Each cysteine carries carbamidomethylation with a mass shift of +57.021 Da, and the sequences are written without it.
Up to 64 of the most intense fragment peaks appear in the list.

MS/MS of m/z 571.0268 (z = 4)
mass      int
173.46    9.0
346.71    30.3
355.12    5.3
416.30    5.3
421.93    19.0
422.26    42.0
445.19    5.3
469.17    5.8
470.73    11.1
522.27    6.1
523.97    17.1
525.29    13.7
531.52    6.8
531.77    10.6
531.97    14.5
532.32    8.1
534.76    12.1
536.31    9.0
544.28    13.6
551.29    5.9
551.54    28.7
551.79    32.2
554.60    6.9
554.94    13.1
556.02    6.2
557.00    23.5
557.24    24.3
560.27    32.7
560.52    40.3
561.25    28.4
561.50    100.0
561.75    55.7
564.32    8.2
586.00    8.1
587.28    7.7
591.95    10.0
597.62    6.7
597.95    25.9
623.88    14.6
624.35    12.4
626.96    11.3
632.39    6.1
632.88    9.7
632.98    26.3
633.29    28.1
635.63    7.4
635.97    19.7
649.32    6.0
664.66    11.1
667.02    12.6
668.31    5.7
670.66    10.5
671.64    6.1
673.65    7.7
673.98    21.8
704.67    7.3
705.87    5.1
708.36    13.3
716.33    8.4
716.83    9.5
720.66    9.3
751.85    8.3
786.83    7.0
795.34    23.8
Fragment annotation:
346.71,y5^2
716.33,y11^2
751.85,y12^2
587.28,y15^3
670.66,y17^3
708.36,y18^3
531.52,y18^4
522.27,b4
795.34,b14^2
786.83,b14-NH3^2
531.77,y18^4 isotope
716.83,y11^2 isotope
Sequences that fit:
1) (carb)-DLIHTGVANDHEEDFELRK (speculative, 30%)
Observed mass: 2280.078 Da

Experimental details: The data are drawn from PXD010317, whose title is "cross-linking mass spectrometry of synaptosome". Organism of origin: Mus musculus. Experimental condition: run type: fraction series; strain: C57BL/6; material: hippocampus; extract: synaptosome fraction; treatment: DSSO cross-linking; fraction: SCX fraction 17. Protease used: trypsin. The peptide ions were fragmented by CID; the mass spectrometer was LTQ Orbitrap Elite.